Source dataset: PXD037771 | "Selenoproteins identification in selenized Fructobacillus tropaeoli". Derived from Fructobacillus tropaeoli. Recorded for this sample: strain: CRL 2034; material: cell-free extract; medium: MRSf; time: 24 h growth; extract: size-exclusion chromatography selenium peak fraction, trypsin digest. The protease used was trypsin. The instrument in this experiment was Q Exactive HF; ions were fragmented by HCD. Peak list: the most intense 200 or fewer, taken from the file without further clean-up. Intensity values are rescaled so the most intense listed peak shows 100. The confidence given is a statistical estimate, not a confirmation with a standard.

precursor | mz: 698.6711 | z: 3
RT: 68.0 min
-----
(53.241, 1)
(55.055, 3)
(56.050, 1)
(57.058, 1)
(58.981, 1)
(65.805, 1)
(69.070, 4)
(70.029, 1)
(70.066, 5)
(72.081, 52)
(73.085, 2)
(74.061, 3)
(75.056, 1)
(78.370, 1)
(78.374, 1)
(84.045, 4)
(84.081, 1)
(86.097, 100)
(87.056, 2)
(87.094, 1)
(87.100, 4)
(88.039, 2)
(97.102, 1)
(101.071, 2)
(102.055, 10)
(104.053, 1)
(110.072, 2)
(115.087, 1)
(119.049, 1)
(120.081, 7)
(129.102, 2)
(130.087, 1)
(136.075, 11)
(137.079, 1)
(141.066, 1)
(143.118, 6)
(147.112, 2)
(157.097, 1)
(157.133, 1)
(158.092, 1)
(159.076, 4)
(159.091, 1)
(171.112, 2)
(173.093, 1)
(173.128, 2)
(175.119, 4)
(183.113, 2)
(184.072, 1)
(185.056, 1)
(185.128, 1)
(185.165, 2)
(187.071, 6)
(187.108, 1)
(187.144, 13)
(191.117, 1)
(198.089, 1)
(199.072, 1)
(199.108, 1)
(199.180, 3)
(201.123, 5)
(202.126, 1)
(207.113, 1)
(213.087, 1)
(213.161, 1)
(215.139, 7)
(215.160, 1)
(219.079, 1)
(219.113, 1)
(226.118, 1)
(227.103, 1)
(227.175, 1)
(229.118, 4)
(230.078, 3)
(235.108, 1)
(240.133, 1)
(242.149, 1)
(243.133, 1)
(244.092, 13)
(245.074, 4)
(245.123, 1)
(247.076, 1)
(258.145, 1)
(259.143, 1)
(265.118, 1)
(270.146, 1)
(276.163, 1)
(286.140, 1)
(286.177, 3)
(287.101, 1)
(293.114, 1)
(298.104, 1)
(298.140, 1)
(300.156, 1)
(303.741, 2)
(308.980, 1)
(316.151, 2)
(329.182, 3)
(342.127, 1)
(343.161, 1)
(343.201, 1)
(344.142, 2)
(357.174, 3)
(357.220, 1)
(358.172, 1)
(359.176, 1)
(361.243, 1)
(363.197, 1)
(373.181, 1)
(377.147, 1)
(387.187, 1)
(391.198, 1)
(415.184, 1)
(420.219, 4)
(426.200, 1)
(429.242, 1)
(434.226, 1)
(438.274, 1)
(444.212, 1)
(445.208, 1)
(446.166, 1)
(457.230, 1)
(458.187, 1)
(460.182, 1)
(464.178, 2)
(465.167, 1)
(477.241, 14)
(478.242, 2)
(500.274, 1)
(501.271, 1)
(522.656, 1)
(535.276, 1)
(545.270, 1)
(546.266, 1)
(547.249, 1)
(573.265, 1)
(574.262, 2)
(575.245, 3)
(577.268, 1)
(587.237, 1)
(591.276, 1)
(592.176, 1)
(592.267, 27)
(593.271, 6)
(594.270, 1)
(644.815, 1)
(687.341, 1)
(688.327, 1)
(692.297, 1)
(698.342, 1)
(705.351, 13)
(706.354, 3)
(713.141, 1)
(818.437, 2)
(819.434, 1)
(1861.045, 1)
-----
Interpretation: DAGLSFNDIDEVILN[Deamidated]GGSTR
ID confidence: high, 99%
Chemical formula: C88H140N24O35 | Theoretical neutral mass: 2092.9913 Da | Precursor mass error: +0.1 ppm | Matched intensity: 76% | Backbone bonds with an ion: 13 of 19 | Protein match: Chaperone protein DnaK (dnaK, A0ABN9YJH5) | Taxon: Fructobacillus tropaeoli | Measured neutral mass: 2092.991 Da | Order not shown by the fragments: D1-A2, N7-V12
Fragment annotation:
imm V 72.081
imm V M+1 73.085
imm T 74.061
imm E-H2O 84.045
imm L/I 86.097
imm N 87.056
imm L/I M+1 87.100
a1 88.039
imm E 102.055
imm F 120.081
int(GL-CO) 143.118
y1-NH3 158.092
a2 159.076
int(GL) 171.112
int(LS-CO) 173.128
y1 175.119
int(LS-H2O) 183.113
int(VI-CO) 185.165
b2 187.071
int(IL-CO) 199.180
int(LS) 201.123
int(LS) M+1 202.126
int(SF-CO) 207.113
int(VI) 213.161
int(IL) 227.175
int(DI) 229.118
int(ND) 230.078
int(SF) 235.108
int(GLS-H2O) 240.133
int(AGL) 242.149
b3 244.092
int(DE) 245.074
int(GLS) 258.145
y2-NH3 259.143
y2 276.163
int(LN[Deamidated]G) 286.140
a4 329.182
int(NDI) 343.161
int(DID) 344.142
b4 357.174
y3 363.197
int(FND) 377.147
y4 420.219
b5-H2O 426.200
b5 444.212
int(IDEV) 457.230
int(NDID) 458.187
int(SFND) 464.178
y5 477.241
y5 M+1 478.242
b6-H2O 573.265
y6-H2O 574.262
y6-NH3 575.245
b6 591.276
y6 592.267
y6 M+1 593.271
y6 M+2 594.270
y7-H2O 687.341
y7-NH3 688.327
y7 705.351
y7 M+1 706.354
y8 818.437
y8 M+1 819.434